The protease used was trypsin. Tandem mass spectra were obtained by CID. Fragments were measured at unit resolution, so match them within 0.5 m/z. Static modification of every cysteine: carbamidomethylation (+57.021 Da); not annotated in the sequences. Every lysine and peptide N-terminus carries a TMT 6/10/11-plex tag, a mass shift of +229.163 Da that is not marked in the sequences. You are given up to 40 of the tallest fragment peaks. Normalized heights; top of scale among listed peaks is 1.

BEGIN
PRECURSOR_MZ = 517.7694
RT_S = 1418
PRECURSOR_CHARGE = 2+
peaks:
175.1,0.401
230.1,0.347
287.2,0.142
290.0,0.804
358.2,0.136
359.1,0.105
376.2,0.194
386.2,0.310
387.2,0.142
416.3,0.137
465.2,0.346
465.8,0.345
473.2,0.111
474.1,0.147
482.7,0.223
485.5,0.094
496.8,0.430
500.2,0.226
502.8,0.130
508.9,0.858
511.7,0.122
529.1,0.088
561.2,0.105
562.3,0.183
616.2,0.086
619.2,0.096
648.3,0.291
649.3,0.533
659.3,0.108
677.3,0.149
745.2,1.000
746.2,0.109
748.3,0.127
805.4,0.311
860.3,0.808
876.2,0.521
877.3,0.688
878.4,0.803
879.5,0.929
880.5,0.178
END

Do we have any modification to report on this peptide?
Negative.

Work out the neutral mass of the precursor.
1033.524 Da, where the mass equals 2 times (m/z − 1.00728).

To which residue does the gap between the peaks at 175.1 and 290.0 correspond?
A gap of 114.9 fits aspartate (D), residue mass 115.0.

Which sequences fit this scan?
GELSEDR
Confidence in the match: 99%

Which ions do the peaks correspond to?
175.1 is y1 | 287.2 is b1 | 290.0 is y2 | 416.3 is b2 | 508.9 is precursor-H2O^2+ | 529.1 is b3 | 616.2 is b4 | 619.2 is y5 | 745.2 is b5 | 746.2 is b5 iso1 | 748.3 is y6 | 860.3 is b6

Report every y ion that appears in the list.
y1, y2, y5 and y6.

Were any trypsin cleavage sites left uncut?
None present.

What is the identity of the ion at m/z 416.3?
m/z 416.3: b2, the first 2 residues (GE), charge 1+.